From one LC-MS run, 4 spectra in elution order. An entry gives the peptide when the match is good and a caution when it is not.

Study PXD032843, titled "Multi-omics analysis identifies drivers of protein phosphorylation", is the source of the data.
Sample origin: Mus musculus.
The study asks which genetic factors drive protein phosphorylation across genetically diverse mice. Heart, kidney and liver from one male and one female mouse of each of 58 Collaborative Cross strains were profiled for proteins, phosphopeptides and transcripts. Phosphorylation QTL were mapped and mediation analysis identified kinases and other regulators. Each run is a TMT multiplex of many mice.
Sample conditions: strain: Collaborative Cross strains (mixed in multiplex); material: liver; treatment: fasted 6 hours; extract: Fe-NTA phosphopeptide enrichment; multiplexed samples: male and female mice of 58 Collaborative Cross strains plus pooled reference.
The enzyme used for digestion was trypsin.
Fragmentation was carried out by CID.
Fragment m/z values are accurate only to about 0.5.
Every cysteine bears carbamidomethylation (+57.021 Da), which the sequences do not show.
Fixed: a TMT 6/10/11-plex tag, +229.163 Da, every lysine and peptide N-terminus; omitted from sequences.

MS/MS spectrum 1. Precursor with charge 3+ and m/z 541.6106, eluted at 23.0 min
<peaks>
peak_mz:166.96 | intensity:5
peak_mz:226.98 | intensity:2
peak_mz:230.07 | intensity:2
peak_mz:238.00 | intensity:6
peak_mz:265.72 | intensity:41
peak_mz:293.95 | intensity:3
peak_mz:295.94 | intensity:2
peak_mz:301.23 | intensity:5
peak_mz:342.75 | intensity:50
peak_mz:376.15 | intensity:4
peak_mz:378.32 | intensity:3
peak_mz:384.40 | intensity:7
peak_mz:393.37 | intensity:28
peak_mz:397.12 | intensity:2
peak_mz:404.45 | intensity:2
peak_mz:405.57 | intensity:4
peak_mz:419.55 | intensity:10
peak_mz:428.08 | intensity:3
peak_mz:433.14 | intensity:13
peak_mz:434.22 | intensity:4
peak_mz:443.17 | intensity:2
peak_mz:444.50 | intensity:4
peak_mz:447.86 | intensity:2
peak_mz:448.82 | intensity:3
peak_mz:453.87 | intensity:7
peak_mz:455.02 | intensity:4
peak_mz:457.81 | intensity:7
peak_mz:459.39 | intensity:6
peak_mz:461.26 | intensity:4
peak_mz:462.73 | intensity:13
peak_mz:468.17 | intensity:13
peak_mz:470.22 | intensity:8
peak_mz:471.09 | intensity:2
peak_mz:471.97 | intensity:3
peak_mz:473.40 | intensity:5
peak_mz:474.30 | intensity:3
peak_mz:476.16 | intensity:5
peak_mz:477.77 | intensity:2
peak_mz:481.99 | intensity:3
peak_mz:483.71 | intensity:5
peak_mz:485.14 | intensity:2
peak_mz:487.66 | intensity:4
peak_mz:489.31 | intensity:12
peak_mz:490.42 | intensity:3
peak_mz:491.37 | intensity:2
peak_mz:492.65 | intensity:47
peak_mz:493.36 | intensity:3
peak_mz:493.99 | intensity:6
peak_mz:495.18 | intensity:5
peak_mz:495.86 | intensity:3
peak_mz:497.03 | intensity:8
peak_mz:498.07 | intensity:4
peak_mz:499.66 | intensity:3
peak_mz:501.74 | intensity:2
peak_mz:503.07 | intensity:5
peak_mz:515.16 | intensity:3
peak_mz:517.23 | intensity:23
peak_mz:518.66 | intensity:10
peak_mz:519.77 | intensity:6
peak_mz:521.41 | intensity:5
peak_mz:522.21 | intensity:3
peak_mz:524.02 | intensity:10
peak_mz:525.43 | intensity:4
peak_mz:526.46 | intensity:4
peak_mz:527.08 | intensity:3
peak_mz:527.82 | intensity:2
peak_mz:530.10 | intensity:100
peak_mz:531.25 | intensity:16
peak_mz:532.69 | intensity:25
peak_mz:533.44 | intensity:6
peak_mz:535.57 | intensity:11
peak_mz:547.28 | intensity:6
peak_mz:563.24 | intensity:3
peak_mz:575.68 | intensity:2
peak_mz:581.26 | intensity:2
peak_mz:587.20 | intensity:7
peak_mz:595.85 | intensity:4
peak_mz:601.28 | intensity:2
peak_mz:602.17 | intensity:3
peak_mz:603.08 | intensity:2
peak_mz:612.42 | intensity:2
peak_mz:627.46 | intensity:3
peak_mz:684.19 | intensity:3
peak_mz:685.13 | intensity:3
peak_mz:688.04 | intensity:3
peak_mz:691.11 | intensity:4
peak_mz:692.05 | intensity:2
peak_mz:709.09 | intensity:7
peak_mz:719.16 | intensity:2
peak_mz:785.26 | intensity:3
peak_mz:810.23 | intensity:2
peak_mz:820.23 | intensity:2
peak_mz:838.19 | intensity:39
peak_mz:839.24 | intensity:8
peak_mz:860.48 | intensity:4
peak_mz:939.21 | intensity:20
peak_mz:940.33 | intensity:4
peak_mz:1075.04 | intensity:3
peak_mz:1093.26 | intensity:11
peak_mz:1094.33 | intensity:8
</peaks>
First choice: S(+79.97)PSQEPSAPGK
Reliability: strong
Chemical formula: C61[13C]8H114N15[15N]2O25P
Bond coverage: 8 of 10
Annotation:
  376.15 y1
  433.14 y2
  530.10 y3
  265.72 y3^2
  601.28 y4
  785.26 y6
  393.37 y6^2
  493.99 b2
  709.09 b4
  838.19 b5
  468.17 b6^2
  1093.26 b8
  691.11 b4-H2O
  462.73 b7-H3PO4^2
  419.55 b5^2 or b6-H3PO4^2
  535.57 parent-H2O^3
  434.22 y2 13C
  531.25 y3 13C
  692.05 b4-H2O 13C
  839.24 b5 13C
  1094.33 b8 13C

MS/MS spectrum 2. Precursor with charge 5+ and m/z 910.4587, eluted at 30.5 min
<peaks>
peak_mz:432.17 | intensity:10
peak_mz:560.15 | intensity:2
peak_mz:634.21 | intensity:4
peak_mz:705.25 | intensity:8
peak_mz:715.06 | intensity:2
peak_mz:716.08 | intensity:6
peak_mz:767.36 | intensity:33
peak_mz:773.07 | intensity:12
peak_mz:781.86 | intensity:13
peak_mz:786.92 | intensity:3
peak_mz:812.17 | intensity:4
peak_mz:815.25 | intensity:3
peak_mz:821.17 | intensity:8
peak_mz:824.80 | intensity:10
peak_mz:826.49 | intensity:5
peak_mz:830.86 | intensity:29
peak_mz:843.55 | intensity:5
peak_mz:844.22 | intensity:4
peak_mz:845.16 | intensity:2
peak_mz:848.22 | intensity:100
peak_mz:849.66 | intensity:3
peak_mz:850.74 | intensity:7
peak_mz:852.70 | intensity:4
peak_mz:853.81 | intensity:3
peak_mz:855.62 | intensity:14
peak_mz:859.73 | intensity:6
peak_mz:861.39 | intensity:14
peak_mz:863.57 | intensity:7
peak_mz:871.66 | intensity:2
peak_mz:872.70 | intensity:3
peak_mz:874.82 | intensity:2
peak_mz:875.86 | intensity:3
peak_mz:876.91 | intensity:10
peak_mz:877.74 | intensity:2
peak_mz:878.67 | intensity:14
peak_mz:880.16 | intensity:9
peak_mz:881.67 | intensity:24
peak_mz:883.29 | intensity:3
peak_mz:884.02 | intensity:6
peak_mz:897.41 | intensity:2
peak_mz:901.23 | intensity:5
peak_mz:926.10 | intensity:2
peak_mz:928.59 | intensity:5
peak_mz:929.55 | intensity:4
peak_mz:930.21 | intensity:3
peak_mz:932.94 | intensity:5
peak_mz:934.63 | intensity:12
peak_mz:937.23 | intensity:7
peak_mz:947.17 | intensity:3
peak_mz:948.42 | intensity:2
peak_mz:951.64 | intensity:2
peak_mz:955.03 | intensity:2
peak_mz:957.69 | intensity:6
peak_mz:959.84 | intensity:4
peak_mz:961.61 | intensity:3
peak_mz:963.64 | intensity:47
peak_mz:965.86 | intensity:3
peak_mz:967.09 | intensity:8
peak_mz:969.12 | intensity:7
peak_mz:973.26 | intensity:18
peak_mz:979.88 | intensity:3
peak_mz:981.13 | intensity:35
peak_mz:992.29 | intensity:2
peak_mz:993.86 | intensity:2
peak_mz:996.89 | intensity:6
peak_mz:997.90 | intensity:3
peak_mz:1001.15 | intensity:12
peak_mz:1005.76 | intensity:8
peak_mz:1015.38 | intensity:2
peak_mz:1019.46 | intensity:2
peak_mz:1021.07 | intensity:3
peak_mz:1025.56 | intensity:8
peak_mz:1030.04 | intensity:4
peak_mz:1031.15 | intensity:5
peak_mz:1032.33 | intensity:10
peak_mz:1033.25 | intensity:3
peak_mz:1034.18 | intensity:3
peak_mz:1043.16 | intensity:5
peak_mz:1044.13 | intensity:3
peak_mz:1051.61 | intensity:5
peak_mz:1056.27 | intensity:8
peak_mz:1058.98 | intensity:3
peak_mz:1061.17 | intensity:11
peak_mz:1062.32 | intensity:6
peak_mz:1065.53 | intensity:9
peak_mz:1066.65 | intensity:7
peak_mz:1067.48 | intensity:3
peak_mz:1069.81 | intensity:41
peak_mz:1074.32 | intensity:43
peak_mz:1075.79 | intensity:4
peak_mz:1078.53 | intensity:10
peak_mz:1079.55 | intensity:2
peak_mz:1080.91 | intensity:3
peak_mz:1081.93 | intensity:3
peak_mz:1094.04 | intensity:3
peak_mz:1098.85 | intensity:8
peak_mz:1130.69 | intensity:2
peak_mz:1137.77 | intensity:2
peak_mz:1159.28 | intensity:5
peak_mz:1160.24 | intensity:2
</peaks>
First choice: SDQS(+79.97)STEDSGKPTGGNSGKPTGGDSGKPTEAGSNK
Reliability: weak
Other possibilities: SDQSS(+79.97)TEDSGKPTGGNSGKPTGGDSGKPTEAGSNK - very weak; SDQSSTEDS(+79.97)GKPTGGNSGKPTGGDSGKPTEAGSNK - very weak; SDQSST(+79.97)EDSGKPTGGNSGKPTGGDSGKPTEAGSNK - very weak
Annotation (top candidate):
  1032.33 y8
  767.36 y11^2
  981.13 y16^2
  878.67 y21^3
  963.64 y24^3
  432.17 b2
  781.86 b11-H3PO4^2
  1078.53 b17-H2O^2
  1033.25 y8 13C

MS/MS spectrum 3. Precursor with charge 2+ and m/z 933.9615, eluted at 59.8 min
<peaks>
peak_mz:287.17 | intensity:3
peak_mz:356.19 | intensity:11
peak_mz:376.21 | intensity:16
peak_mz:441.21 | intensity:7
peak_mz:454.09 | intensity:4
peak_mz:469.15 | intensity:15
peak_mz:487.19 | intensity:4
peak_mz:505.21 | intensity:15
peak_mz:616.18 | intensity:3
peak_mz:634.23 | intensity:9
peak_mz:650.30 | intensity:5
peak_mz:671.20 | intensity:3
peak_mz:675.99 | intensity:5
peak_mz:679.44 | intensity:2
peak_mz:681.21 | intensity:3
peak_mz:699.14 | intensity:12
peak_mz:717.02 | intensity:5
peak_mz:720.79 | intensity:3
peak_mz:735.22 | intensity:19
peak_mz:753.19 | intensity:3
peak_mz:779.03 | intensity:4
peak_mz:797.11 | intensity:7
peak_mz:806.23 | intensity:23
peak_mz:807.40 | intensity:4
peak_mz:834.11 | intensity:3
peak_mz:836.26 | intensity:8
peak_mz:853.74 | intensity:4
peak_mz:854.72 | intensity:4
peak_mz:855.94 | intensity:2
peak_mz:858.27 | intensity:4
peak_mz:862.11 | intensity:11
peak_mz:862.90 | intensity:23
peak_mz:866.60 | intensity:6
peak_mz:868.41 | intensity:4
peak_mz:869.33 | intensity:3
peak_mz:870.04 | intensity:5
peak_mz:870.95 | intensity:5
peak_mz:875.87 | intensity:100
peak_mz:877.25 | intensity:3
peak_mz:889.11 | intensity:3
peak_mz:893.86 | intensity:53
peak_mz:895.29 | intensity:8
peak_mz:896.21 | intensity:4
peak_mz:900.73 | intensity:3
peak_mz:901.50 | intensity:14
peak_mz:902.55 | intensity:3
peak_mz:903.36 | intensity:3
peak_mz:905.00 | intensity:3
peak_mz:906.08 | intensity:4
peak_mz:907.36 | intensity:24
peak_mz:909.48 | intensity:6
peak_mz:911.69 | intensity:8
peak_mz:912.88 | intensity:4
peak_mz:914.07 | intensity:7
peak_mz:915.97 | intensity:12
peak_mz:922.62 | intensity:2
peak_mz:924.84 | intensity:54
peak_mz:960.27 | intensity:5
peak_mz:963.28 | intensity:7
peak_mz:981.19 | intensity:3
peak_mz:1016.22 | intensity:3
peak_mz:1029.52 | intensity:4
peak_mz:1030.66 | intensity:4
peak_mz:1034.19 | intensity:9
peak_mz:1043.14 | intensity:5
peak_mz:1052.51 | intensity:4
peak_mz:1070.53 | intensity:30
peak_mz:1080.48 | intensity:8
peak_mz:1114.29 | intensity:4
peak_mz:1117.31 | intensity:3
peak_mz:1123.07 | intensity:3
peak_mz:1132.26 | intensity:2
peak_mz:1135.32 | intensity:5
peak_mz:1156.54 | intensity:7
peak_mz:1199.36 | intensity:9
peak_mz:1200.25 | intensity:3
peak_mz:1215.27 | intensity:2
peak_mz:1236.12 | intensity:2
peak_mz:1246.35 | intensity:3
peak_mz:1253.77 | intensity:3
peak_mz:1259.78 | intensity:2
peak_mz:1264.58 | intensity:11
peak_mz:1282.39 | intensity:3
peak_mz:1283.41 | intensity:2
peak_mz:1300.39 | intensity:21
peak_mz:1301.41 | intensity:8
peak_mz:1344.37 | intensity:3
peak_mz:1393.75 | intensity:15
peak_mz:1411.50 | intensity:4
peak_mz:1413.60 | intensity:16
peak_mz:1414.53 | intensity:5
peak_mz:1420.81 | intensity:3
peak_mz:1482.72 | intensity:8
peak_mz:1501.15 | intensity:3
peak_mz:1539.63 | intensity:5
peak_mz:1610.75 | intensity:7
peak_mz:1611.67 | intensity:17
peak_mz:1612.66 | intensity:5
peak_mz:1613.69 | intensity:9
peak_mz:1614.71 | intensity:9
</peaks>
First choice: GS(+79.97)ITEYTATEEK
Reliability: very strong
Chemical formula: C72[13C]8H130N15[15N]2O31P
Bond coverage: 11 of 11
Annotation:
  376.21 y1
  505.21 y2
  634.23 y3
  735.22 y4
  806.23 y5
  907.36 y6
  1070.53 y7
  1199.36 y8
  1300.39 y9
  1413.60 y10
  287.17 b1
  454.09 b2
  797.11 b5
  960.27 b6
  1132.26 b8
  487.19 y2-H2O
  616.18 y3-H2O
  1052.51 y7-H2O
  1482.72 y11-H3PO4
  356.19 b2-H3PO4
  469.15 b3-H3PO4
  650.30 b4-H2O
  699.14 b5-H3PO4
  963.28 b7-H3PO4
  1114.29 b8-H2O
  1135.32 b9-H3PO4
  1264.58 b10-H3PO4
  1393.75 b11-H3PO4
  924.84 parent-H2O^2
  807.40 y5 13C
  1200.25 y8 13C
  1301.41 y9 13C
  1414.53 y10 13C

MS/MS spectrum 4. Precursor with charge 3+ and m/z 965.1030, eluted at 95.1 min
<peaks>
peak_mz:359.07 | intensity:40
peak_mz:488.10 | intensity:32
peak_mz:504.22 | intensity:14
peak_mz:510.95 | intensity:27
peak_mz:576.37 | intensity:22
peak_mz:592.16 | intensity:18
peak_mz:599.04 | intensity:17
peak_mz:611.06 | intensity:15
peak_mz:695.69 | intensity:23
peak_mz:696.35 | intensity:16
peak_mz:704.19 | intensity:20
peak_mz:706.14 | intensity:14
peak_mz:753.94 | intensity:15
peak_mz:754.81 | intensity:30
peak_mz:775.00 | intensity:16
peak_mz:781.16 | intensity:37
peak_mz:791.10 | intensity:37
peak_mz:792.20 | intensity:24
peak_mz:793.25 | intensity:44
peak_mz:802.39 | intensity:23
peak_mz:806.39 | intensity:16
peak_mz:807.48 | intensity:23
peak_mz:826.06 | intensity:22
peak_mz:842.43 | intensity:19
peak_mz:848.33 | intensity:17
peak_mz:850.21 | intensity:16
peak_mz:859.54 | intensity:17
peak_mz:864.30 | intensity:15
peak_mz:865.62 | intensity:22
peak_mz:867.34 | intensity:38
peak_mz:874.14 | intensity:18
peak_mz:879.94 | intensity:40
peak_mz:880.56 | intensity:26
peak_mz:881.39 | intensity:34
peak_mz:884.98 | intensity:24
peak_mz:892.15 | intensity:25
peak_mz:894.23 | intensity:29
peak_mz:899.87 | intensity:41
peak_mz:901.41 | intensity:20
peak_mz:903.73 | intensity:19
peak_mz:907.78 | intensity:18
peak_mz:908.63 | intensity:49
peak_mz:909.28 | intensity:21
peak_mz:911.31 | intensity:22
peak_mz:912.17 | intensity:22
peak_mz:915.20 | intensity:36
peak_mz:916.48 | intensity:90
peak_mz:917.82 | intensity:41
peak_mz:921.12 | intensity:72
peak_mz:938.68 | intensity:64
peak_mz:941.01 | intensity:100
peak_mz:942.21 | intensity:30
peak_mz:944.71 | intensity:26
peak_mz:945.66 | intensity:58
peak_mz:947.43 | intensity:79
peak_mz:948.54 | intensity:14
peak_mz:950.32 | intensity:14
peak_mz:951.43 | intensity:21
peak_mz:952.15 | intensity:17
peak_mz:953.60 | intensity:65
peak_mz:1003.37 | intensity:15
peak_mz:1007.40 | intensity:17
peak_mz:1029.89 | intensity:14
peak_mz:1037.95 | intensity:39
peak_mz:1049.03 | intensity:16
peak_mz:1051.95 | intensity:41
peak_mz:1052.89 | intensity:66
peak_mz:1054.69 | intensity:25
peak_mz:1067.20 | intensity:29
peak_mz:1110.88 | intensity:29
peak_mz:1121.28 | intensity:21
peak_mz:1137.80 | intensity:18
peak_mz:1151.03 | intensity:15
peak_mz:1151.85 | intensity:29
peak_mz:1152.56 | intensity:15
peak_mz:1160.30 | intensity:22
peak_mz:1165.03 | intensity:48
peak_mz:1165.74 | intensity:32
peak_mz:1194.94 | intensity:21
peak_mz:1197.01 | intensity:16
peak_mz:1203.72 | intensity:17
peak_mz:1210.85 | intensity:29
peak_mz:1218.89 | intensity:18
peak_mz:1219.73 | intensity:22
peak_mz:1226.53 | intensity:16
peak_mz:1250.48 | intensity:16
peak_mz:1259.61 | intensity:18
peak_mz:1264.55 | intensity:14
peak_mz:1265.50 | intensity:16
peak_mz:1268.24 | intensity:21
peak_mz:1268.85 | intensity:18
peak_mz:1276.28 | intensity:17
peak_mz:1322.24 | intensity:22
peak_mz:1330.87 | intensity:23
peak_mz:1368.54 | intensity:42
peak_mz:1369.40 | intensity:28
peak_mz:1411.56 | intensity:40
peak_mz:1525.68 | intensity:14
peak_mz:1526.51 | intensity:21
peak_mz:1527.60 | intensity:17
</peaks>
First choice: SS(+79.97)DPALTGLSTSVSDNNFSSEEPSR
Reliability: weak
Other possibilities: S(+79.97)SDPALTGLSTSVSDNNFSSEEPSR - very weak; SSDPALTGLSTS(+79.97)VSDNNFSSEEPSR - very weak
Annotation (top candidate):
  359.07 y3
  488.10 y4
  704.19 y6
  791.10 y7
  1368.54 y12
  1007.40 y19^2
  599.04 b3
  696.35 b4
  1525.68 b13
  864.30 b15^2
  921.12 b16^2
  1051.95 b18^2
  1203.72 b21^2
  1268.24 b22^2
  1218.89 b22-H3PO4^2
  792.20 y7 13C
  1369.40 y12 13C